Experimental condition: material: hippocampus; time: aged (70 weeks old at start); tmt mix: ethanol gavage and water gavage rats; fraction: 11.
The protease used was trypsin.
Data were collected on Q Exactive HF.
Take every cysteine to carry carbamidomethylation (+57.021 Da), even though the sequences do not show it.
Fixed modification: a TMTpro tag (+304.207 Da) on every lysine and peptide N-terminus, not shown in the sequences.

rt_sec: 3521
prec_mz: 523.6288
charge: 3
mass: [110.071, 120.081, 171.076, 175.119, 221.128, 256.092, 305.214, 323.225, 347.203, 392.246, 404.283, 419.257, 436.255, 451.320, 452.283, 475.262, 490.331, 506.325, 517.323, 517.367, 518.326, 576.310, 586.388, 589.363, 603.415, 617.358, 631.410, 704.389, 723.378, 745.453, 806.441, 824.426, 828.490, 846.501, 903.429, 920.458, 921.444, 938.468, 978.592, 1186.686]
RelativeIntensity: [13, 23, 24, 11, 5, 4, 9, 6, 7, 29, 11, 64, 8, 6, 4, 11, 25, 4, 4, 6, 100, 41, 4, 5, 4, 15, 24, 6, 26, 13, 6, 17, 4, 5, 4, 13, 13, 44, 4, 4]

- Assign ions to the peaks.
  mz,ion
120.081,imm. F
175.119,y1
305.214,cleaved tag
347.203,y3
419.257,b1
475.262,y4
490.331,a2
518.326,b2
576.310,y5
603.415,a3
631.410,b3
723.378,y6
745.453,b4
824.426,y7
828.490,b5-H2O
846.501,b5
920.458,y8-H2O
921.444,y8-NH3
938.468,y8

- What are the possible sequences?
    NVINTFTQTAR, probability 99%

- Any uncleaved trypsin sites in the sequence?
  Zero missed sites.